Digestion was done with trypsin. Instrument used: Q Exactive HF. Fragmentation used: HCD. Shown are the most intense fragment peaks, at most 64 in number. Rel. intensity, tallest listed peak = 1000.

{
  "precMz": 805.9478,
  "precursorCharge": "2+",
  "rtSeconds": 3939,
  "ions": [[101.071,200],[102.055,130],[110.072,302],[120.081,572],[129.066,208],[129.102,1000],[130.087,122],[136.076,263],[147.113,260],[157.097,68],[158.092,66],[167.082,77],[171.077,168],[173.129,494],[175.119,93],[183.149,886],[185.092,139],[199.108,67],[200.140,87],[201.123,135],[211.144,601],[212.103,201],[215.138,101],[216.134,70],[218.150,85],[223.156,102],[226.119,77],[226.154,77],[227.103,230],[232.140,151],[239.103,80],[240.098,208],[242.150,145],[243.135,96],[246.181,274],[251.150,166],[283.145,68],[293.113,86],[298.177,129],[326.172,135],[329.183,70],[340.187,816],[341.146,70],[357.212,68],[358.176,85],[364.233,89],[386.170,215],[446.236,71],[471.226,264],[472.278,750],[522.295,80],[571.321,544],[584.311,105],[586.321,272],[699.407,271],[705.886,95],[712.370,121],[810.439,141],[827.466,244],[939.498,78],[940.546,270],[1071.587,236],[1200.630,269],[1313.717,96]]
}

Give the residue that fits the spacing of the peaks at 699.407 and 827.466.
Gap of 128.059 observed, consistent with residue mass 128.059 for glutamine (Q).

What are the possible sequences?
  SLPLEMLQLNPEVK [high, 99%]

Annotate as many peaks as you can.
mz,ion
101.071,Imm-Q
102.055,Imm-E
129.102,y1-H2O
130.087,y1-NH3
147.113,y1
173.129,a2
201.123,b2
246.181,y2
298.177,b3
326.172,int PEV
340.187,int PLE
341.146,int NPE
357.212,y3-H2O
471.226,int PLEM
472.278,y4
522.295,b5-H2O
584.311,int PLEML
586.321,y5
699.407,y6
705.886,y12 2+
712.370,int PLEMLQ
810.439,y7-NH3
827.466,y7
940.546,y8
1071.587,y9
1200.630,y10
1313.717,y11

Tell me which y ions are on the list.
y1, y2, y4, y5, y6, y7, y8, y9, y10, y11 and y12.